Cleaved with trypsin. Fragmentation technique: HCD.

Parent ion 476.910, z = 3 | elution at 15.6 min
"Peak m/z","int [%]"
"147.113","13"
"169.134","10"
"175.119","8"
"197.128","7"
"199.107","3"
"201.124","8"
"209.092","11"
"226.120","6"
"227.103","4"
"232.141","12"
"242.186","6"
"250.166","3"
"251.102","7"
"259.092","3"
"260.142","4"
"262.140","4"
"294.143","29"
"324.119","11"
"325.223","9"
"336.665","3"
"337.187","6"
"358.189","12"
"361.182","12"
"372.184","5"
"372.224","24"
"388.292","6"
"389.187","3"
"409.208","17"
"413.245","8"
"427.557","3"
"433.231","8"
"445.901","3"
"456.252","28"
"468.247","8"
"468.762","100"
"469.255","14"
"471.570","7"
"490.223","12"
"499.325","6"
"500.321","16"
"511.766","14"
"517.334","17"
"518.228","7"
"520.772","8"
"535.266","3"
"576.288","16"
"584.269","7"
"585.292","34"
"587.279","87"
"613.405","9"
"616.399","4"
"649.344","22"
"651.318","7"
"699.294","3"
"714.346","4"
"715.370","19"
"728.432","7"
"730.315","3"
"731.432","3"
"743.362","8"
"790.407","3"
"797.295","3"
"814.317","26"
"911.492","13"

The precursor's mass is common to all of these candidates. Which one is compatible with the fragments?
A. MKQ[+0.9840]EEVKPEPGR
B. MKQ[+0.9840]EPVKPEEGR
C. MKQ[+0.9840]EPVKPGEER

Candidate B. A count of matched b and y ions gives 10 for A, 17 for B and 15 for C.

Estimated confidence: firm
Labelled peaks: 169.13 int. PV-CO, 175.12 y1, 197.13 int. PV, 199.11 int. EP-CO, 209.09 int. EP-H2O, 227.10 int. EP, 232.14 y2, 251.10 b4-NH3++, 259.09 int. Q[+0.9840]E, 260.14 b2, 294.14 y5++, 325.22 int. PVK, 358.19 y6++, 361.18 y3, 389.19 b3, 433.23 y11+++, 456.25 y8++, 490.22 y4, 511.77 y9-H2O++, 518.23 b4, 520.77 y9++, 576.29 y10-H2O++, 585.29 y10++, 587.28 y5, 649.34 y11++, 714.35 b6, 715.37 y6, 911.49 y8